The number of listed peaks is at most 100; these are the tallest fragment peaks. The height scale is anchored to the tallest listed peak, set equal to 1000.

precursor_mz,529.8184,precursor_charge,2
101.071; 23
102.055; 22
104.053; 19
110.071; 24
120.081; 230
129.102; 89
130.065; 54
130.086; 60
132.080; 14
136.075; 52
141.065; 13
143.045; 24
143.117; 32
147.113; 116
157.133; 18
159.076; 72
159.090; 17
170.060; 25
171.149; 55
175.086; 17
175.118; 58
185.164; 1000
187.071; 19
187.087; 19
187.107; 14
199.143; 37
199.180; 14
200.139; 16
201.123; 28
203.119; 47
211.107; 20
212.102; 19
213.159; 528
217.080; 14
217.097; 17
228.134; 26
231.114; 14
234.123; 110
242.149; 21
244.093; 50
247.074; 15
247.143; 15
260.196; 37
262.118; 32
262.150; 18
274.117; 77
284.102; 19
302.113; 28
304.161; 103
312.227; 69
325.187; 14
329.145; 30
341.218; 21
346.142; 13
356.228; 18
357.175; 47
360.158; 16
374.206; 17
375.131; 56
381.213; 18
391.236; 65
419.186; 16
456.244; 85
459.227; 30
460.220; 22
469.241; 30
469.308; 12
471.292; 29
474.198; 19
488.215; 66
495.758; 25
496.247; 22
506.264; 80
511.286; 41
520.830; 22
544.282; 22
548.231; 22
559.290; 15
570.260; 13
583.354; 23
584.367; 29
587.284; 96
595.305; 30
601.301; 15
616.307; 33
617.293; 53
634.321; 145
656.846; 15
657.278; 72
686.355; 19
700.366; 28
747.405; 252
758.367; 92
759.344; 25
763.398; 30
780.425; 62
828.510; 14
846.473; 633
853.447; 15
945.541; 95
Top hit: IVVIQDMIK
P(correct): 99%
PTMs: none
Monoisotopic mass: 1057.6206 Da
Precursor error: +1.6 ppm
Matched intensity: 62%
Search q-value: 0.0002
Order not shown by the fragments: none
What each peak is:
ion	m/z
a2	185.16
y7	846.47
b2	213.16
y6	747.41
y5	634.32
y1	147.11
y8	945.54
y1-H2O	129.10
int. VIQD	456.24
y4	506.26
b3	312.23
int. IQDM	488.22
y3	391.24
y1-NH3	130.09
int. QDM	375.13
int. VV-CO	171.15
y5-NH3	617.29
int. QD	244.09
int. IQD	357.18
int. VV	199.14
y2	260.20
y5-H2O	616.31
Imm-Q	101.07
int. VIQ	341.22
int. IQ	242.15
Imm-M	104.05
y6++	374.21
int. DMI	360.16
int. DM	247.07

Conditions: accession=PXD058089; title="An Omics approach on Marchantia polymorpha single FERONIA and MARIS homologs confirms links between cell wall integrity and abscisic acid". The sample under study is from Marchantia polymorpha. Sample details: run type: fraction series; material: thallus with rhizoids; pooled conditions: Tak-1, Tak-2, Mpfer-1, Mpmri-1; extract: strong cation exchange fractionation; fraction: SCX fraction 7. Proteolysis was carried out with trypsin. Mass spectrometer: Q Exactive Plus. Fragmentation method: HCD.